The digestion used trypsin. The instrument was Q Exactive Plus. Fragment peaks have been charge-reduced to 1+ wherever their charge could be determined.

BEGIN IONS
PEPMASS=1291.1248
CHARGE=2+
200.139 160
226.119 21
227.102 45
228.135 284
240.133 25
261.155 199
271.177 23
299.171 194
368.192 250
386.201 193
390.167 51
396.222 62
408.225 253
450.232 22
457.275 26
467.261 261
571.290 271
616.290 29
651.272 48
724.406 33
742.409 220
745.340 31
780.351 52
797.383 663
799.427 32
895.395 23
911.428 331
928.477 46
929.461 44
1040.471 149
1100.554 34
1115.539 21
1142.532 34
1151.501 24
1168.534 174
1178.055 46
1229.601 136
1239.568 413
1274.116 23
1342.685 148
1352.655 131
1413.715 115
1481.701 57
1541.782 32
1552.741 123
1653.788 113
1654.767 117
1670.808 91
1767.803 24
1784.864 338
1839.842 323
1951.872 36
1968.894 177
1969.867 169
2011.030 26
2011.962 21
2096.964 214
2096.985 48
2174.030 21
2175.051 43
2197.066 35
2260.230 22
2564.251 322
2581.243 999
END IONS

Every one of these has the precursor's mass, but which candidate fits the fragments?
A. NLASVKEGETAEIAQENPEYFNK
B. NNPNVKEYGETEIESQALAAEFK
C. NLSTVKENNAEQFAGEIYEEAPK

Best fit: A

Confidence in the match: confident, 99%
Annotation: [(200.139, "a2"), (227.102, "int. PE"), (228.135, "b2"), (261.155, "y2"), (271.177, "a3"), (299.171, "b3"), (368.192, "b4-H2O"), (386.201, "b4"), (390.167, "int. PEY"), (408.225, "y3"), (467.261, "b5-H2O"), (571.290, "y4"), (724.406, "b7-H2O"), (742.409, "b7"), (780.351, "y6-NH3"), (797.383, "y6"), (799.427, "b8"), (911.428, "y7"), (928.477, "b9"), (1040.471, "y8"), (1100.554, "b11"), (1151.501, "y9-NH3"), (1168.534, "y9"), (1229.601, "b12"), (1239.568, "y10"), (1342.685, "b13"), (1352.655, "y11"), (1413.715, "b14"), (1481.701, "y12"), (1541.782, "b15"), (1552.741, "y13"), (1653.788, "y14"), (1670.808, "b16"), (1784.864, "b17"), (1839.842, "y16"), (1951.872, "y17-NH3"), (1968.894, "y17"), (2096.985, "y18"), (2174.030, "b20"), (2175.051, "b20 13C"), (2581.243, "parent")]